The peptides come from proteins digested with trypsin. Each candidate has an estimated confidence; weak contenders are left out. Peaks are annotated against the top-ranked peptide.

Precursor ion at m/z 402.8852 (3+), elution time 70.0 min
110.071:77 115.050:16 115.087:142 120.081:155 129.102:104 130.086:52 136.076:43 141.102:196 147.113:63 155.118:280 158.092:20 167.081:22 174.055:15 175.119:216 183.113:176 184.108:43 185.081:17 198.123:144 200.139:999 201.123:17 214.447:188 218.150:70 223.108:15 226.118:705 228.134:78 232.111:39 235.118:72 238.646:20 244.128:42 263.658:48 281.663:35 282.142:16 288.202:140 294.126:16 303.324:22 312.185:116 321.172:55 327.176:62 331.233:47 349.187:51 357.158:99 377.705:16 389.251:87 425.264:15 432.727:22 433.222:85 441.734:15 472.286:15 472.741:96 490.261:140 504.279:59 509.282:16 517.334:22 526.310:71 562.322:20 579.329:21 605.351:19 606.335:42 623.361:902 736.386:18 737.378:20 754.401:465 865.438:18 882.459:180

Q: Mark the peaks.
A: 110.071 = imm. H | 158.092 = y1-NH3 | 175.119 = y1 | 198.123 = internal-PQ-CO | 200.139 = a2 | 226.118 = internal-PQ | 228.134 = b2 | 235.118 = internal-PH | 263.658 = y4++ | 288.202 = y2 | 312.185 = y5++ | 327.176 = y8+++ | 357.158 = internal-PQM | 377.705 = y6++ | 389.251 = y3 | 432.727 = y7-H2O++ | 433.222 = y7-NH3++ | 441.734 = y7++ | 490.261 = y8++ | 509.282 = y4-NH3 | 526.310 = y4 | 605.351 = y5-H2O | 606.335 = y5-NH3 | 623.361 = y5 | 736.386 = y6-H2O | 737.378 = y6-NH3 | 754.401 = y6 | 865.438 = y7-NH3 | 882.459 = y7

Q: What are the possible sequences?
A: {"NIPQMPHTLR": "99%"}